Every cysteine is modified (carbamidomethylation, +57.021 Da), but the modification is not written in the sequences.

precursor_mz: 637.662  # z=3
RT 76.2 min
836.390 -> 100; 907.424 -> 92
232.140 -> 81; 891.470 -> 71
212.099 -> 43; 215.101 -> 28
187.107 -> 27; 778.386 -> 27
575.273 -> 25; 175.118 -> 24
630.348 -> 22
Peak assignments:
175.12 y1
187.11 int VD-CO
215.10 int VD
232.14 y2
575.27 y5
778.39 b8
836.39 y8
891.47 b9
907.42 y9
First choice: AAIGEHAQLLAGGFEVDGR
Probability correct: 90%
Could also be: none close
Bonds covered: 7 of 18
Protein match: Hydantoinase/oxoprolinase family protein (F6W70_11220, A0AAD3X1Y2)
Position in protein: 109-127
Precursor neutral mass: 1909.964 Da
Stretches of unproven order: A1-Q8, G12-F14, E15-D17

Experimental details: Material from Microbacterium sp. was analysed. The sample: strain: Viu2A. Digestion enzyme: trypsin. MS instrument: Q Exactive HF.